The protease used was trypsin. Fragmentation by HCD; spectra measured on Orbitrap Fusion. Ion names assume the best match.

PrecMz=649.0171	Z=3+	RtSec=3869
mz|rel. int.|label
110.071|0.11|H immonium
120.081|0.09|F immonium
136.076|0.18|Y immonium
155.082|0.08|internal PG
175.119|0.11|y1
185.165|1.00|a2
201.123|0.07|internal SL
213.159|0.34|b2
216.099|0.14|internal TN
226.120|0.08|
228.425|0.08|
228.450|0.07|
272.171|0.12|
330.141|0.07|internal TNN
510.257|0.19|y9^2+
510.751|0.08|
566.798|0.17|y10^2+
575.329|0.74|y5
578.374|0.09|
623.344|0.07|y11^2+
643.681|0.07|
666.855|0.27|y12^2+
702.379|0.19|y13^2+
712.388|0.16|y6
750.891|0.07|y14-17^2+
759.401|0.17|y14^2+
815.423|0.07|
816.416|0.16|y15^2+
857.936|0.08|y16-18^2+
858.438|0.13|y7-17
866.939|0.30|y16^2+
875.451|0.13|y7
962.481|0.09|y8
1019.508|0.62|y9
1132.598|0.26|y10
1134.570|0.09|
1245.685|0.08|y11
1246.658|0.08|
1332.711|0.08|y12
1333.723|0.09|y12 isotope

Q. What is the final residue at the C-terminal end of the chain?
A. The residue is arginine (R).

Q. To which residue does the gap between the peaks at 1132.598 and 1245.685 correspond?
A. The match is leucine or isoleucine (L/I): gap 113.087, residue mass 113.084.

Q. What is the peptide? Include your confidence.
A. VITNNASLLGSYHPGVFR
Reliability: almost certain

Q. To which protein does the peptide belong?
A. RAS p21 protein activator 4 (Rasa4, D3ZQH9), residues 736 to 753.